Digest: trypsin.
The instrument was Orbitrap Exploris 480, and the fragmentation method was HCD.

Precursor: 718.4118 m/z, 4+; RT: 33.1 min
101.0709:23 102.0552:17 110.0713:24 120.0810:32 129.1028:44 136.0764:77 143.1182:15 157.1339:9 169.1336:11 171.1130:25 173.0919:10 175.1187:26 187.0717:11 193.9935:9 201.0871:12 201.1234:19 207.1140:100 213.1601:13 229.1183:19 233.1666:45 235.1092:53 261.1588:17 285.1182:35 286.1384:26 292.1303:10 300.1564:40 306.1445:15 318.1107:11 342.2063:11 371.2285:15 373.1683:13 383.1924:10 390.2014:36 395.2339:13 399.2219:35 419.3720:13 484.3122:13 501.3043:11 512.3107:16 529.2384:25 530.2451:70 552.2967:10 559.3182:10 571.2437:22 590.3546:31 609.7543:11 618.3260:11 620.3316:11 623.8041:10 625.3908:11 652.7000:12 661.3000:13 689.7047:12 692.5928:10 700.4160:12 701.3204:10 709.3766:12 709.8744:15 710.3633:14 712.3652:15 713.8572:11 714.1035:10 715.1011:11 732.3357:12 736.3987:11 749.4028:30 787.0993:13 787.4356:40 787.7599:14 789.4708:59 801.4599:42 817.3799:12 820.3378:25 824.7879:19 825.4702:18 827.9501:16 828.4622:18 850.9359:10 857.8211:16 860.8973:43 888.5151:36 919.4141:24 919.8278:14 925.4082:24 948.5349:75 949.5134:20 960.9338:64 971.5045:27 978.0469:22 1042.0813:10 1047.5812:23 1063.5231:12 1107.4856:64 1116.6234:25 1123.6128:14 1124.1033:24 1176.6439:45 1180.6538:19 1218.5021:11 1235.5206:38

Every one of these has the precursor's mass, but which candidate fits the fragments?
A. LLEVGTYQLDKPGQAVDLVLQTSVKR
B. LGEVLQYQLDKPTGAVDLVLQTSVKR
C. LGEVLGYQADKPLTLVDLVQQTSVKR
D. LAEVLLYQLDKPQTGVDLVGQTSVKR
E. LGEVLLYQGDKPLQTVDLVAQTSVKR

The answer is E. b and y ions with a match: 5 for A, 10 for B, 10 for C, 4 for D and 21 for E.

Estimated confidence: 0.99
Assigned peaks:
175.1187: y1
590.3546: y5
789.4708: y7
395.2339: y7++
888.5151: y8
501.3043: y9++
1116.6234: y10
978.0469: y18++
1042.0813: y19++
1123.6128: y20++
749.4028: y20+++
787.0993: y21+++
824.7879: y22+++
857.8211: y23+++
919.8278: y25+++
171.1130: b2
300.1564: b3
399.2219: b4
512.3107: b5
625.3908: b6
828.4622: b15++
700.4160: y6-H2O
143.1182: a2
371.2285: a4
484.3122: a5
286.1384: int GEV
101.0709: immonium Q
102.0552: immonium E
136.0764: immonium Y